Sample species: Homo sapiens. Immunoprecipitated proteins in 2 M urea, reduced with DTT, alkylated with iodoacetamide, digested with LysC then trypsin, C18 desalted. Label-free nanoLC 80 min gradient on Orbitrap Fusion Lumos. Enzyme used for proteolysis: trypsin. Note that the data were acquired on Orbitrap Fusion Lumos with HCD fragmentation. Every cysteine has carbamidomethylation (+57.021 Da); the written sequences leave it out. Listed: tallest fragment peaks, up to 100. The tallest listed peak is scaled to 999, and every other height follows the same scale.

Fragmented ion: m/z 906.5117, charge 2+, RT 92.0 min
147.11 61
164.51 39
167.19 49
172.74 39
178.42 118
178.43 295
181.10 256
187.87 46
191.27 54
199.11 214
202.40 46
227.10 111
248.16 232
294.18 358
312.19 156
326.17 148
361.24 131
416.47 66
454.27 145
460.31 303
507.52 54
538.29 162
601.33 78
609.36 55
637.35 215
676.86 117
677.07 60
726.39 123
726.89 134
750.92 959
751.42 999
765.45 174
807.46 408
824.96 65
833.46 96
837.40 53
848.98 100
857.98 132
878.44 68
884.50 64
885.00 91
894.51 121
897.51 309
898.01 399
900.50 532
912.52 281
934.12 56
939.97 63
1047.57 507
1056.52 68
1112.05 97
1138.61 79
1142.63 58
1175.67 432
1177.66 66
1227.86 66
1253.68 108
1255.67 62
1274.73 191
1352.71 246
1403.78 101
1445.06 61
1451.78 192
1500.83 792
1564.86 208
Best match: PTLPEVKFPEVDVLTK
Conf.: 0.99
Calculated monoisotopic mass: 1811.0081 Da | Precursor error: +0.4 ppm | Share of listed intensity explained: 84% | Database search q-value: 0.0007 | Taxon: Homo sapiens
Explained peaks:
- 751.42: y13 2+ isotope
- 750.92: y13 2+
- 1500.83: y13
- 900.50: y8
- 1047.57: y9
- 1175.67: y10
- 807.46: y14 2+
- 898.01: p-H2O 2+ isotope
- 294.18: b3-H2O
- 897.51: p-H2O 2+
- 460.31: y4
- 912.52: b8
- 181.10: b2-H2O
- 1352.71: b12
- 248.16: y2
- 637.35: b6
- 199.11: b2
- 1564.86: b14
- 1451.78: b13
- 1274.73: y11
- 765.45: b7
- 538.29: b5
- 312.19: b3
- 326.17: PEV internal
- 454.27: PEVK internal
- 726.89: b13 2+ isotope
- 857.98: y15 2+
- 361.24: y3
- 726.39: b13 2+
- 894.51: b8-H2O
- 676.86: b12 2+
- 227.10: PE internal
- 1403.78: y12
- 848.98: y15-H2O 2+
- 833.46: b15 2+
- 1138.61: b10
- 601.33: PEVKF internal
- 147.11: y1
- 609.36: a6